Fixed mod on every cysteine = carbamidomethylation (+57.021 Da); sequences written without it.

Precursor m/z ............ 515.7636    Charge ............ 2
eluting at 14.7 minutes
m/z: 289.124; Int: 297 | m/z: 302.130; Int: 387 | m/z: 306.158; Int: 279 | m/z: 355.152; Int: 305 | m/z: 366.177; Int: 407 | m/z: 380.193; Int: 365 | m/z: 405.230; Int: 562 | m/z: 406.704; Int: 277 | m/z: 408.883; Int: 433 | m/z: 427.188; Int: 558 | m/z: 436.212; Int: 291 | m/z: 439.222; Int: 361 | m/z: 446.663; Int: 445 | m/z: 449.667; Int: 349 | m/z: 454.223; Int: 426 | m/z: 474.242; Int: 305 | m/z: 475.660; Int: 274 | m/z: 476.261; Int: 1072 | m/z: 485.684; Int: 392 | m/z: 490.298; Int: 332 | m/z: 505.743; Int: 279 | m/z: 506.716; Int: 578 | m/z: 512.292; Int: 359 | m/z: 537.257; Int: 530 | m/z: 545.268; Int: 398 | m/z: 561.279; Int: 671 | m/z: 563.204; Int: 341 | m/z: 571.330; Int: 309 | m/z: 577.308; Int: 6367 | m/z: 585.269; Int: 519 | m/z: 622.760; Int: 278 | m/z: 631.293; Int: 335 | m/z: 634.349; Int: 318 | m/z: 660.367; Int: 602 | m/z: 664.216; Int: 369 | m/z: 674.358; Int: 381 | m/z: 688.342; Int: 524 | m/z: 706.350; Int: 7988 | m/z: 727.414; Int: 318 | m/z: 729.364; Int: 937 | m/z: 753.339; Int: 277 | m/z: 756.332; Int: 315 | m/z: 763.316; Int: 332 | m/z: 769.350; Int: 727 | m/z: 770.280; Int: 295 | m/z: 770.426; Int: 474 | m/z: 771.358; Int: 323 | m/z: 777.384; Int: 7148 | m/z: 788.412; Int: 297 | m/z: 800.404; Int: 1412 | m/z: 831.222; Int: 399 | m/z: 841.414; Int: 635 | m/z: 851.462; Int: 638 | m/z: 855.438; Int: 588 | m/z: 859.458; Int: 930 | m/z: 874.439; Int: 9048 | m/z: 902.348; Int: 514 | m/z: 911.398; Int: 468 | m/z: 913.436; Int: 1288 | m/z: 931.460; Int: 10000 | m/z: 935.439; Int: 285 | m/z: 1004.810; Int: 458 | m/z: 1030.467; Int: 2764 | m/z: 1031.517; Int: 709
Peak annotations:
- 306.158: y2
- 476.261: y4
- 577.308: y5
- 706.350: y6
- 777.384: y7
- 874.439: y8
- 931.460: y9
- 454.223: b5
- 688.342: y6-H2O
- 380.193: y7-H2O++
- 436.212: b5-H2O
- 537.257: b6-H2O
- 302.130: internal AET
Rank 1: VGPAETAVMR (99%)
PTMs: none
Molecular formula: C43H75N13O14S
Matched intensity: 63%
Bonds covered: 7 of 9
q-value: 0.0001
Protein: Enoyl reductase (ER) domain-containing protein (PDIGIT_LOCUS14562, A0A9W4USP6)
Residues: 291-300
Species: Periconia digitata
Peptide ends: one end was not made by the enzyme

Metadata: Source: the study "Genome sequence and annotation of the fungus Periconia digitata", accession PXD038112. The sample is from Periconia digitata. Proteolytic enzyme: trypsin. Mass spectrometer used: timsTOF Pro.